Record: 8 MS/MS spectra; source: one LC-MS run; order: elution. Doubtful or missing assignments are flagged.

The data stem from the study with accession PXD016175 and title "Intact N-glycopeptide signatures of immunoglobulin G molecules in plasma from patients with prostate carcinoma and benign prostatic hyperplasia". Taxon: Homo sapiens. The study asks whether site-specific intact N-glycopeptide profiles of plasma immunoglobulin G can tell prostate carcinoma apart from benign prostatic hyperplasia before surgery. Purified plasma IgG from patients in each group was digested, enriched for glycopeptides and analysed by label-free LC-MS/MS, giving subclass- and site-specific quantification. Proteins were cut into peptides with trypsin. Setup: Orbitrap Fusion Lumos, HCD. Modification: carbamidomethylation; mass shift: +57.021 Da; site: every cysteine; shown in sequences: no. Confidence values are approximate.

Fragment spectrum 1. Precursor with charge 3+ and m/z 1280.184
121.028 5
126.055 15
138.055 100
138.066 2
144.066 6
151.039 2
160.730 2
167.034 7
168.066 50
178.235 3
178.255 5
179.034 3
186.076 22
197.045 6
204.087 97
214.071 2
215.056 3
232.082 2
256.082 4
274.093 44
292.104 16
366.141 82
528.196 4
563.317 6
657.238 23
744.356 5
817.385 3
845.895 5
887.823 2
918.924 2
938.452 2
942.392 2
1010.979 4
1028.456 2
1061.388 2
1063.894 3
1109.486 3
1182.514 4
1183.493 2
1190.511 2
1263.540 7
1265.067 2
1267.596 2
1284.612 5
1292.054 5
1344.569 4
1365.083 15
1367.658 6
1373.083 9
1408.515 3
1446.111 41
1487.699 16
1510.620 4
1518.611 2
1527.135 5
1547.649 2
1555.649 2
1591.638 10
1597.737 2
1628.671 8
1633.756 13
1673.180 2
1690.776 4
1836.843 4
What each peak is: nothing assigned
Peptide: no peptide assigned

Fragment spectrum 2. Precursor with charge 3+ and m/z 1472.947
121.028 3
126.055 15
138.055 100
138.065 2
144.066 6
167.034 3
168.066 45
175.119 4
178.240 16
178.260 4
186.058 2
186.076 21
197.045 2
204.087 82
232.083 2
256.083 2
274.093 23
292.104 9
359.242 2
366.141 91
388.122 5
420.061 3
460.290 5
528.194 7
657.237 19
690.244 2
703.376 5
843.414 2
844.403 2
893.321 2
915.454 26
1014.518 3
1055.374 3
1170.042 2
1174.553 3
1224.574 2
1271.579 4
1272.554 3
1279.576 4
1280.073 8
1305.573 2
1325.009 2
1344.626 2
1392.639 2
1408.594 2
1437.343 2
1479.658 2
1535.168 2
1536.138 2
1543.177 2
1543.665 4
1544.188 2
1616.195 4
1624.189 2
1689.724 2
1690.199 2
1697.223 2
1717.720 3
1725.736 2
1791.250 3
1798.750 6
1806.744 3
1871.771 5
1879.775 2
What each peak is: 175.119 -> y_1 +R, 359.242 -> y_3 +AI, 460.290 -> y_4 +T, 703.376 -> y_6 +QD, 915.454 -> y_8 +PD, 1014.518 -> y_9 +V, 1174.553 -> y_10 +C, 1392.639 -> y_12 +SM, 1479.658 -> y_13 +S, 1879.775 -> b_17, 843.414 -> b_8-17, 138.055 -> HexNAc fragment, 144.066 -> HexNAc fragment, 168.066 -> HexNAc-2H2O, 186.076 -> HexNAc-H2O, 204.087 -> HexNAc, 366.141 -> HexHexNAc, 528.194 -> Hex2HexNAc, 1170.042 -> Y0^2, 1271.579 -> Y1^2, 1344.626 -> Y1+Fuc^2, 1535.168 -> Y4^2, 1616.195 -> Y5^2
Peptide: GLTFQQNASSMCVPDQDTAIR, glycosylated (about 2077 Da of glycan, composition uncertain), taking the precursor as the M+1 isotope peak
P(correct): 0.90
Close rivals: none in contention

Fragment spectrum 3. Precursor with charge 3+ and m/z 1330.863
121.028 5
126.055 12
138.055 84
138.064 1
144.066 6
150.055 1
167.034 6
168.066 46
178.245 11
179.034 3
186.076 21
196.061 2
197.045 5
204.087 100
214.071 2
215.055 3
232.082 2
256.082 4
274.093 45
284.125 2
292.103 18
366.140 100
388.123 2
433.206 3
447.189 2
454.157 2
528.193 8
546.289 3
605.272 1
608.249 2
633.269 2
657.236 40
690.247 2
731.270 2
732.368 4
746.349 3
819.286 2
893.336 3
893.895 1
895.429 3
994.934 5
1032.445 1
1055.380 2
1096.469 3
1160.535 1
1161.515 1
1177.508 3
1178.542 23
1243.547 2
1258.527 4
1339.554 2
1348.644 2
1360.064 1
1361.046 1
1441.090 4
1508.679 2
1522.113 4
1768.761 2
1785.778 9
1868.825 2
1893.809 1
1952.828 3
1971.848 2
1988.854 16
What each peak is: 433.206 -> y_4, 546.289 -> y_5 +L, 732.368 -> y_6 +W, 895.429 -> y_7 +Y, 1178.542 -> y_10 +PGE, 1348.644 -> y_12 +GL, 1508.679 -> y_13 +C, 608.249 -> b_5, 1160.535 -> y_10-18, 1161.515 -> y_10-17, 138.055 -> HexNAc fragment, 144.066 -> HexNAc fragment, 168.066 -> HexNAc-2H2O, 186.076 -> HexNAc-H2O, 204.087 -> HexNAc, 274.093 -> NeuAc-H2O, 292.103 -> NeuAc, 366.140 -> HexHexNAc, 528.193 -> Hex2HexNAc, 657.236 -> HexHexNAcNeuAc, 994.934 -> Y1^2, 1096.469 -> Y2^2, 1177.508 -> Y3^2, 1258.527 -> Y4^2, 1339.554 -> Y5^2, 1785.778 -> Y0, 1988.854 -> Y1, 284.125 -> int. PGE, 447.189 -> int. PGEY, 633.269 -> int. PGEYW, 746.349 -> int. PGEYWL
Peptide: N(+2204.77)YCGLPGEYWLGNDK
P(correct): 0.90
Close rivals: none in contention
Cleavages seen: 7 of 14; Protein match: Fibrinogen beta chain (FGB, P02675)

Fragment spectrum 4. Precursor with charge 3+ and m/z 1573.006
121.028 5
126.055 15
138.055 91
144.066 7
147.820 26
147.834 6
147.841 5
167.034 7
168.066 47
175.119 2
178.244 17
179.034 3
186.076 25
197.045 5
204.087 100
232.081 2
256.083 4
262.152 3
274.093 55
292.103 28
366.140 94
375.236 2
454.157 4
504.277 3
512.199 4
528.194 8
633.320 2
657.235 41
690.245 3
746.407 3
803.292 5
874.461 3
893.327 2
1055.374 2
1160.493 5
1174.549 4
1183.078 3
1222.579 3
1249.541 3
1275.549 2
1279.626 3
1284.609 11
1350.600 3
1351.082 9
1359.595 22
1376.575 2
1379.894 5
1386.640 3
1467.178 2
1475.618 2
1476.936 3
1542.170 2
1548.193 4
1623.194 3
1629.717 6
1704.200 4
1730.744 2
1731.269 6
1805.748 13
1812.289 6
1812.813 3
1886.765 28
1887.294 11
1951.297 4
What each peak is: 175.119 -> y_1 +R, 262.152 -> y_2 +S, 375.236 -> y_3 +I, 504.277 -> y_4 +E, 633.320 -> y_5 +E, 746.407 -> y_6 +L, 874.461 -> y_7 +Q, 1279.626 -> y_11, 138.055 -> HexNAc fragment, 144.066 -> HexNAc fragment, 168.066 -> HexNAc-2H2O, 186.076 -> HexNAc-H2O, 204.087 -> HexNAc, 274.093 -> NeuAc-H2O, 292.103 -> NeuAc, 366.140 -> HexHexNAc, 512.199 -> HexHexNAcFuc, 528.194 -> Hex2HexNAc, 657.235 -> HexHexNAcNeuAc, 1183.078 -> Y0^2, 1284.609 -> Y1^2, 1467.178 -> Y3^2
Peptide: AALAAFNAQNN(+2350.83)GSNFQLEEISR picked at isotope +1
P(correct): 0.90
Close rivals: none in contention
Cleavages seen: 8 of 21; Protein match: Alpha-2-HS-glycoprotein (AHSG, P02765)

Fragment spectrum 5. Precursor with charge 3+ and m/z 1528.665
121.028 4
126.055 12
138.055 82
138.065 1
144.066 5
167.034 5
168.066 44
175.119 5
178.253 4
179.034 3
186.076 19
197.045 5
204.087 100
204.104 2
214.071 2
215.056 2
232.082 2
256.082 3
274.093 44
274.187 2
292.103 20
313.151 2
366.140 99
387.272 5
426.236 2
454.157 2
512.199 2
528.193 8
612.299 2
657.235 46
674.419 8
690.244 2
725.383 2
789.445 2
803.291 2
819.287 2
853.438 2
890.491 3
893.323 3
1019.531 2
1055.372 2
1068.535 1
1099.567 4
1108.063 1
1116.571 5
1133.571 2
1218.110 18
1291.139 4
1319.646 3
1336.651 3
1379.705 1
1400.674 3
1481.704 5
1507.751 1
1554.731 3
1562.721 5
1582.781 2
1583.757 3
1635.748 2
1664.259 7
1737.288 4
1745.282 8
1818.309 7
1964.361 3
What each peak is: 175.119 -> y_1 +R, 274.187 -> y_2 +V, 387.272 -> y_3 +L, 674.419 -> y_6 +STV, 789.445 -> y_7 +D, 890.491 -> y_8 +T, 1019.531 -> y_9 +E, 1133.571 -> y_10 +N, 1379.705 -> y_12 +FV, 1507.751 -> y_13 +Q, 612.299 -> b_6, 725.383 -> b_7 +L, 853.438 -> b_8 +Q, 1099.567 -> b_10 +FV, 1116.571 -> y_10-17, 138.055 -> HexNAc fragment, 144.066 -> HexNAc fragment, 168.066 -> HexNAc-2H2O, 186.076 -> HexNAc-H2O, 204.087 -> HexNAc, 274.093 -> NeuAc-H2O, 292.103 -> NeuAc, 366.140 -> HexHexNAc, 512.199 -> HexHexNAcFuc, 528.193 -> Hex2HexNAc, 657.235 -> HexHexNAcNeuAc, 1218.110 -> Y1^2, 1291.139 -> Y1+Fuc^2, 1319.646 -> Y2^2, 1400.674 -> Y3^2, 1481.704 -> Y4^2, 1562.721 -> Y5^2, 313.151 -> int. PTN, 426.236 -> int. PTNL
Peptide: LDAPTNLQFVN(+2350.83)ETDSTVLVR picked at isotope +1
P(correct): 0.90
Close rivals: none in contention
Cleavages seen: 11 of 19; Protein match: Fibronectin (FN1, P02751)

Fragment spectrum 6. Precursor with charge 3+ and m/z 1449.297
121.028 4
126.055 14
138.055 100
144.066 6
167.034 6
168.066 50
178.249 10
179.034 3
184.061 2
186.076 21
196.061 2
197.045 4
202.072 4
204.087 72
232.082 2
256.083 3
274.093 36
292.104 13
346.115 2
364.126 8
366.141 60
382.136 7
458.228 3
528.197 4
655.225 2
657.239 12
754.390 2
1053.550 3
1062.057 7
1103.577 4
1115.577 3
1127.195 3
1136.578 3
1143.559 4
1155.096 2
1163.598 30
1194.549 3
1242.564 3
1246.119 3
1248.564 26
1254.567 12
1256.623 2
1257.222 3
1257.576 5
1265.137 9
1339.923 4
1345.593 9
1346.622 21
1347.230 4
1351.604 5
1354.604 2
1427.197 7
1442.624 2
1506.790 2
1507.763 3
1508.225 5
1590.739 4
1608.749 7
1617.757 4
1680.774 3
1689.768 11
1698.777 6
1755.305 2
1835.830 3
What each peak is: 754.390 -> y_6, 458.228 -> b_4, 1143.559 -> b_10, 1506.790 -> b_13 +ILH, 138.055 -> HexNAc fragment, 144.066 -> HexNAc fragment, 168.066 -> HexNAc-2H2O, 186.076 -> HexNAc-H2O, 204.087 -> HexNAc, 366.141 -> HexHexNAc, 528.197 -> Hex2HexNAc, 1062.057 -> Y0^2, 1163.598 -> Y1^2, 1265.137 -> Y2^2, 1427.197 -> Y4^2, 1508.225 -> Y5^2
Peptide: VDKDLQSLEDILHQVENK plus an N-glycan near 2223 Da; its composition is open
P(correct): 0.90
Close rivals: none in contention

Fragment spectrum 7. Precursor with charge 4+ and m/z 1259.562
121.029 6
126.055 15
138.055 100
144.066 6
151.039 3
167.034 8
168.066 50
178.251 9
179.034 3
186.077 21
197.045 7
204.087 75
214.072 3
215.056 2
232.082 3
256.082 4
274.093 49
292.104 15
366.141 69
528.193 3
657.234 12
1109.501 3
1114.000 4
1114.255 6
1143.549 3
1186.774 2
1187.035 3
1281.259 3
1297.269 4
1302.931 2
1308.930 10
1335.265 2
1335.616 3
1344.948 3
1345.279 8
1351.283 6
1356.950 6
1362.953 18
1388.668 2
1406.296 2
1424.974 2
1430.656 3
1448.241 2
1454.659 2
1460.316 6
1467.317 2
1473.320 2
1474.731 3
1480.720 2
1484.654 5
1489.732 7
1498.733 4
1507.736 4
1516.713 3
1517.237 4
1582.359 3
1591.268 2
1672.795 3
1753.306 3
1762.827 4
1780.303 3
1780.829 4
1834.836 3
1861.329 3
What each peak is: nothing assigned
Peptide: unidentified

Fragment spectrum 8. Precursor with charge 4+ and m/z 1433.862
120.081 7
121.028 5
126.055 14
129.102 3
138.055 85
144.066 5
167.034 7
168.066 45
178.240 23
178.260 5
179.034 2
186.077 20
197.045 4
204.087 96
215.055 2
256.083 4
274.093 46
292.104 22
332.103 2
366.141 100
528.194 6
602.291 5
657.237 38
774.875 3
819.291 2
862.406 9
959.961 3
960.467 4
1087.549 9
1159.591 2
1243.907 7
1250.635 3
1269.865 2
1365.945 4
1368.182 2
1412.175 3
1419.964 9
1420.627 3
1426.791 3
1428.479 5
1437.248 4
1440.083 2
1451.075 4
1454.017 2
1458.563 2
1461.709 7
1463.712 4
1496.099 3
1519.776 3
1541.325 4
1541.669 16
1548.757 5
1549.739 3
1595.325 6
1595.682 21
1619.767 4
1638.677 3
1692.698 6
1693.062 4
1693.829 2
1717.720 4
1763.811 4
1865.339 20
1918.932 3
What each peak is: 602.291 -> y_5, 862.406 -> y_7 +PY, 1087.549 -> y_9 +PK, 1250.635 -> y_10 +Y, 1461.709 -> y_12 +PN, 1548.757 -> y_13 +S, 774.875 -> y_13^2, 1619.767 -> y_14 +A, 1918.932 -> y_17 +GEI, 959.961 -> y_17^2, 1368.182 -> y_25^2, 332.103 -> b_3 +NCG, 138.055 -> HexNAc fragment, 144.066 -> HexNAc fragment, 168.066 -> HexNAc-2H2O, 186.077 -> HexNAc-H2O, 204.087 -> HexNAc, 274.093 -> NeuAc-H2O, 292.104 -> NeuAc, 366.141 -> HexHexNAc, 528.194 -> Hex2HexNAc, 657.237 -> HexHexNAcNeuAc, 1243.907 -> Y1^3, 1763.811 -> Y0^2, 1865.339 -> Y1^2, 120.081 -> imm(F), 960.467 -> y_17^2 isotope
Peptide: NCGVN(+2204.77)CSGDVFTALIGEIASPNYPKPYPENSR picked at isotope +1
P(correct): 0.90
Close rivals: none in contention
Cleavages seen: 10 of 31; Protein match: Complement C1s subcomponent (C1S, P09871)